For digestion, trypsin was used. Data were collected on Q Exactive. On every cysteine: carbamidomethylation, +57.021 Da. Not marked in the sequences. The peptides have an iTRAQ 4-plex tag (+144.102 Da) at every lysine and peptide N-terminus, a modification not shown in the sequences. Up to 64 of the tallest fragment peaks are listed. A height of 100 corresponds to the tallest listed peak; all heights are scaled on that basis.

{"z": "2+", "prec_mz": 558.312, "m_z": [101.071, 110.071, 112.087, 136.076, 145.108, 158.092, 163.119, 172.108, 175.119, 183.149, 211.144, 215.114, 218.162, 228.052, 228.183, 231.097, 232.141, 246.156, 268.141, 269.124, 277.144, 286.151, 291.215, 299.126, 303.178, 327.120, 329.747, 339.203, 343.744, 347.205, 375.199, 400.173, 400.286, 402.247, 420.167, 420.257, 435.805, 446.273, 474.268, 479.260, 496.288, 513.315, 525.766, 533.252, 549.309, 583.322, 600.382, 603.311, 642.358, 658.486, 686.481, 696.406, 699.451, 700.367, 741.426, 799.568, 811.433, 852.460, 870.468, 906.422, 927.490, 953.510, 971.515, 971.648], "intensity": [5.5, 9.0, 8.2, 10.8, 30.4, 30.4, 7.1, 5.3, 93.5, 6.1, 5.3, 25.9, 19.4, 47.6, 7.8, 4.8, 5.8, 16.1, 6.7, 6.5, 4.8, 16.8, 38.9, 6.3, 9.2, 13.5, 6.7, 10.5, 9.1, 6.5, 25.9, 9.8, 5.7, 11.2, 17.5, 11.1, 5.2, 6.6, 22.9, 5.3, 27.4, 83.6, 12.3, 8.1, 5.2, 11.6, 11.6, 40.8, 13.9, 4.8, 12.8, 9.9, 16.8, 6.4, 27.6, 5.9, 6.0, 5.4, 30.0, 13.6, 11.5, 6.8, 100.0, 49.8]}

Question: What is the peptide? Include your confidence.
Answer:
1) TEVEPLQR (confidence 0.99)

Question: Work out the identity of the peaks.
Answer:
m/z 101.071: immonium Q
m/z 112.087: immonium R-NH3
m/z 145.108: tag ion
m/z 158.092: y1-NH3
m/z 175.119: y1
m/z 183.149: int. PL-CO
m/z 211.144: int. PL
m/z 218.162: a1
m/z 246.156: b1
m/z 286.151: y2-NH3
m/z 303.178: y2
m/z 339.203: int. PLQ
m/z 347.205: a2
m/z 375.199: b2
m/z 446.273: a3
m/z 474.268: b3
m/z 496.288: y4-NH3
m/z 513.315: y4
m/z 549.309: prec-H2O++
m/z 603.311: b4
m/z 642.358: y5
m/z 700.367: b5
m/z 741.426: y6
m/z 852.460: y7-H2O
m/z 870.468: y7